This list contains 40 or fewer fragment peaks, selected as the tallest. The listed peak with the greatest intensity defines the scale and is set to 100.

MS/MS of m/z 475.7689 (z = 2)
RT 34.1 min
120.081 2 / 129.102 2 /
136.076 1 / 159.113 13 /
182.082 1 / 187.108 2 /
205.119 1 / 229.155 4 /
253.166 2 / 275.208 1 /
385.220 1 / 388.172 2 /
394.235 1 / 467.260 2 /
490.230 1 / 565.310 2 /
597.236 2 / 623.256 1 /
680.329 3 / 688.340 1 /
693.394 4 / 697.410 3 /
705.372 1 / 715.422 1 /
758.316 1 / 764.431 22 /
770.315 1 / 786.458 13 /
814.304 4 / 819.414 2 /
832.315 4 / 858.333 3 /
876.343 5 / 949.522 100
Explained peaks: {"y2 +KK": 275.21, "y6": 693.39, "y7 +A": 764.43, "b2 +SV": 187.11, "y1-H2O": 129.10, "a2": 159.11, "precursor-NH3(2+)": 467.26, "Imm-F": 120.08}
Peptide candidates:
1. SVAGDFVKK (prob. 90%)
Mods: none | Error: -0.0 ppm | Share of listed intensity explained: 23% | Cleavages seen: 3 of 8 | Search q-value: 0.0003 | From protein: Serine/threonine-protein kinase WNK2 (WNK2, Q9Y3S1) | Position in protein: 1868-1876 | Residues the ladder does not order: S1-V2, G4-V7

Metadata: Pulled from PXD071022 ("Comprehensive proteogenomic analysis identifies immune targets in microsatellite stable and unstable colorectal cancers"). Biological source: Homo sapiens. Experimental condition: material: primary tumor tissue (colon); clinical group: colorectal adenocarcinoma; extract: HLA class I peptides (W6/32 immunoprecipitation). Undigested sample; no protease applied. These spectra were measured on Orbitrap Ascend.